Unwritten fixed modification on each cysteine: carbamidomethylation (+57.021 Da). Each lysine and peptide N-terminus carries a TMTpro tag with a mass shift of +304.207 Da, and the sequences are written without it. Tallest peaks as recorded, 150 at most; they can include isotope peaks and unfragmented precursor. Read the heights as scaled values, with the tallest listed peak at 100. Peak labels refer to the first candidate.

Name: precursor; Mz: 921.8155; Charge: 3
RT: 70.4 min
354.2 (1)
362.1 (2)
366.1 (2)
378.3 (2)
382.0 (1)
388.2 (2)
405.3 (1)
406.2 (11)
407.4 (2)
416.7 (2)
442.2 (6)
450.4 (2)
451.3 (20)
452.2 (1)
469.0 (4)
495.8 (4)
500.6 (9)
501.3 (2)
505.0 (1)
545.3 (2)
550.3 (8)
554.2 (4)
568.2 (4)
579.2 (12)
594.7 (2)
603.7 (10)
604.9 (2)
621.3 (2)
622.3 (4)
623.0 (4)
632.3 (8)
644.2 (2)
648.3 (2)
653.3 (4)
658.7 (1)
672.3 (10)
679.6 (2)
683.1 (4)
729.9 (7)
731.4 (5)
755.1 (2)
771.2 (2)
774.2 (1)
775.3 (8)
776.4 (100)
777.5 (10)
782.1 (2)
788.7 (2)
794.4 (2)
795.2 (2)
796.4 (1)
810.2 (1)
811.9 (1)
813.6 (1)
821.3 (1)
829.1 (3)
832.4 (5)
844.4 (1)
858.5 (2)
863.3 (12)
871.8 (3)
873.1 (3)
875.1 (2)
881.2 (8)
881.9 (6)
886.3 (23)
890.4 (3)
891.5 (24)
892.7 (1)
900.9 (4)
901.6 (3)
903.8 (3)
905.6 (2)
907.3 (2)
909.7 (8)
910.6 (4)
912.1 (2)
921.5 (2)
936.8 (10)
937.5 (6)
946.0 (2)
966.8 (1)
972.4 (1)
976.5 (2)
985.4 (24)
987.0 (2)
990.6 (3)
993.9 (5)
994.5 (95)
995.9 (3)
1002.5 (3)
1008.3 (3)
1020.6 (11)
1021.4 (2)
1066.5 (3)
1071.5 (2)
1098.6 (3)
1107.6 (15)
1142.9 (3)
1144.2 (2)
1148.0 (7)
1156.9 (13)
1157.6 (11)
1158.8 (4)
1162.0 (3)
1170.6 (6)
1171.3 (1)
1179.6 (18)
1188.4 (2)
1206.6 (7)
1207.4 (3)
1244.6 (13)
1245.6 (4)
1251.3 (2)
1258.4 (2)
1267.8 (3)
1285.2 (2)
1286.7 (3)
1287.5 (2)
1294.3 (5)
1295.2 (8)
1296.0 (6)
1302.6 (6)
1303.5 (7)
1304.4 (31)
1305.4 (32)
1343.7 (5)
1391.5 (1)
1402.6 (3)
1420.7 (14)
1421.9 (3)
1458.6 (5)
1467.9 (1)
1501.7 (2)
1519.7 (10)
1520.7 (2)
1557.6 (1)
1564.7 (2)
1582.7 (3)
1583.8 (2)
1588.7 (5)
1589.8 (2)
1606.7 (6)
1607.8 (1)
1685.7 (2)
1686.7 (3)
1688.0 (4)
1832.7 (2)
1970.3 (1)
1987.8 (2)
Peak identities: nothing assigned
Suggested sequence: none found

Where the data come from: organism=Homo sapiens. Digested with trypsin. MS2 spectra: CID, acquired on Orbitrap Fusion Lumos. Fragment m/z values are accurate only to about 0.5.